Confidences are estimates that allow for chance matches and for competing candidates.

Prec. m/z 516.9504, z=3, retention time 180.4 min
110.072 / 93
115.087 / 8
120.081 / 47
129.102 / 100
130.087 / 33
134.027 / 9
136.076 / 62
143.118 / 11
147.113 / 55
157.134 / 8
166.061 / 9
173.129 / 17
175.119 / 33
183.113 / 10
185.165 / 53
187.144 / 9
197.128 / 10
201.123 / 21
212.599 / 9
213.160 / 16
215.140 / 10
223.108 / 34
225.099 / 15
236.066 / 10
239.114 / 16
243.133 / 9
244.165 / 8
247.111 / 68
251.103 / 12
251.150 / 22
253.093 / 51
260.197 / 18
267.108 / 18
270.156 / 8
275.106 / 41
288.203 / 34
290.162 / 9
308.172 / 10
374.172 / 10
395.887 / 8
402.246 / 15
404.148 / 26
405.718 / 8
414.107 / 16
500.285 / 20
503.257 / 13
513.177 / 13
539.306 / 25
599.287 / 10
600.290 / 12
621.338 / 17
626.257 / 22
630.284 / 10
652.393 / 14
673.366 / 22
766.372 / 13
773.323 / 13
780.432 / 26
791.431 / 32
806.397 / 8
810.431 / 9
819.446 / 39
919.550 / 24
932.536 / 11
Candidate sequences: {"SYLHEPAVLHNLR": "99%"}
Modified residues: none | Precursor mass error: +5.5 ppm | Explained intensity: 26% | Bond coverage: 8 of 12 | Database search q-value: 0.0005 | Precursor neutral mass: 1547.829 Da | Specificity: one end was not made by the enzyme | Order taken from the database: S1-Y2, H4-E5, P6-V8
Interpreted peaks: 175.12 y_1, 288.20 y_2, 402.25 y_3, 539.31 y_4, 270.16 y_4++, 652.39 y_5, 919.55 y_8, 395.89 y_10+++, 251.10 b_2, 630.28 b_5, 223.11 a_2, 110.07 immonium H, 136.08 immonium Y

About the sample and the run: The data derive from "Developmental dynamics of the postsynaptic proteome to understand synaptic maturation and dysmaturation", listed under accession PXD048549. Species listed for the study: Callithrix jacchus and Mus musculus. Experimental condition: health: normal; time: adult; extract: postsynaptic density fraction. Enzymatic digestion was performed using trypsin. Acquisition: HCD on Q Exactive HF-X.